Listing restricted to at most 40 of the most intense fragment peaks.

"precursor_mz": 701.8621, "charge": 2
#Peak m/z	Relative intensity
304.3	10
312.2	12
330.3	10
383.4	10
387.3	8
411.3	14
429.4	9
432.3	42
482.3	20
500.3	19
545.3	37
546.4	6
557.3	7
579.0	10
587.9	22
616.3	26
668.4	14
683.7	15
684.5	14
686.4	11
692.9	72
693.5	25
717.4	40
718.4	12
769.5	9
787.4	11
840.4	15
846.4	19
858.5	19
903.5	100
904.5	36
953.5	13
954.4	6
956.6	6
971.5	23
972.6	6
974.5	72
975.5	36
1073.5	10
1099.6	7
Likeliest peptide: LDTVAGETAIQER
Confidence: 99%
Elemental formula: C58H99N17O23; Calculated mass: 1401.7100 Da; Explained intensity: 91%; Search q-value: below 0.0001; Neutral mass: 1401.710 Da
Peak identities: 304.3 (y2) | 312.2 (b3-H2O) | 330.3 (b3) | 411.3 (b4-H2O) | 429.4 (b4) | 432.3 (y3) | 482.3 (b5-H2O) | 500.3 (b5) | 545.3 (y4) | 546.4 (y4 iso1) | 557.3 (b6) | 579.0 (y11-H2O++) | 587.9 (y11++) | 616.3 (y5) | 668.4 (b7-H2O) | 686.4 (b7) | 692.9 (precursor-H2O++) | 717.4 (y6) | 718.4 (y6 iso1) | 769.5 (b8-H2O) | 787.4 (b8) | 840.4 (b9-H2O) | 846.4 (y7) | 858.5 (b9) | 903.5 (y8) | 904.5 (y8 iso1) | 953.5 (b10-H2O) | 956.6 (y9-H2O) | 971.5 (b10) | 972.6 (b10 iso1) | 974.5 (y9) | 975.5 (y9 iso1) | 1073.5 (y10) | 1099.6 (b11)

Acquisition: Species listed for the study: Bathymodiolus thermophilus and Bathymodiolus azoricus. Sample details: material: gill tissue. Digestion was done with trypsin. Fragment masses are of low resolution, good to about 0.5 m/z.